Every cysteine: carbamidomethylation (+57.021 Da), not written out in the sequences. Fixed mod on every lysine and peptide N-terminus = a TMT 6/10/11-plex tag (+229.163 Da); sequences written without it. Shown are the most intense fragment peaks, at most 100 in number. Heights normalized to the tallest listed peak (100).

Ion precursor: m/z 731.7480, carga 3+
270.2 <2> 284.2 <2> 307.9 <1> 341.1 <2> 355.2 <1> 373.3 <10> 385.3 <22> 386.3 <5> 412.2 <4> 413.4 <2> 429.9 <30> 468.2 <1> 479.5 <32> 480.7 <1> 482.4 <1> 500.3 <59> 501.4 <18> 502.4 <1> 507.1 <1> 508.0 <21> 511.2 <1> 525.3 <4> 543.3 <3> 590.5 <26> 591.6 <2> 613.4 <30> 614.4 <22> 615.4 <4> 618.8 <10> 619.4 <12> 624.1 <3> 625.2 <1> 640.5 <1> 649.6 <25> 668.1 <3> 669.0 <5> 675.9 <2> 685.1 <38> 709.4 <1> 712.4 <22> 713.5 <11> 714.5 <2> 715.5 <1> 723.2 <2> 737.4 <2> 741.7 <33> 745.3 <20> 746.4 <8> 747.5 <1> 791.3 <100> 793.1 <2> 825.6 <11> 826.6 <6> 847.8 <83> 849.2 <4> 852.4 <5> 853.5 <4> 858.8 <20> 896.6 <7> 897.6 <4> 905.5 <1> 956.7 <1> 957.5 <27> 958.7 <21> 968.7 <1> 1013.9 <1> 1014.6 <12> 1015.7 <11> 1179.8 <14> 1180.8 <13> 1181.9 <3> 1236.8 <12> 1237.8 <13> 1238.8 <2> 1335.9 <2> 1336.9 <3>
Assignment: GGGAAAMLVGPDAALVIDPLR (high)
Modified residues: only the fixed ones; Elemental formula: C94[13C]4H166N25[15N]O28S; Error: +1.4 ppm; Matched intensity: 81%; Bond coverage: 11 of 20; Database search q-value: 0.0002; Protein's organism: Paratrimastix pyriformis
Interpreted peaks:
y3 385.3
y4 500.3
y5 613.4
y6 712.4
y7 825.6
y8 896.6
y11 1179.8
y11^2 590.5
y12 1236.8
y12^2 618.8
y13 1335.9
b5 543.3
b7 745.3
b8^2 429.9
b9 957.5
b9^2 479.5
b10 1014.6
b10^2 508.0
b13^2 649.6
b14^2 685.1
b15^2 741.7
b16^2 791.3
b17^2 847.8
b5-18 525.3
a3 or b7^2 373.3
y3 13C 386.3
y4 13C 501.4
y6 13C 713.5
b7 13C 746.4
y7 13C 826.6
y8 13C 897.6
b9 13C 958.7

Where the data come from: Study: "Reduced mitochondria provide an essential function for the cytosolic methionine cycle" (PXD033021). The sample analysed here came from Paratrimastix pyriformis. Experimental condition: material: cells; tmt channels: differential centrifugation subcellular fractions (LOPIT). The proteins were cleaved with trypsin. How were the spectra acquired? On Orbitrap Fusion, using CID. MS2 resolution: low (0.5 m/z tolerance).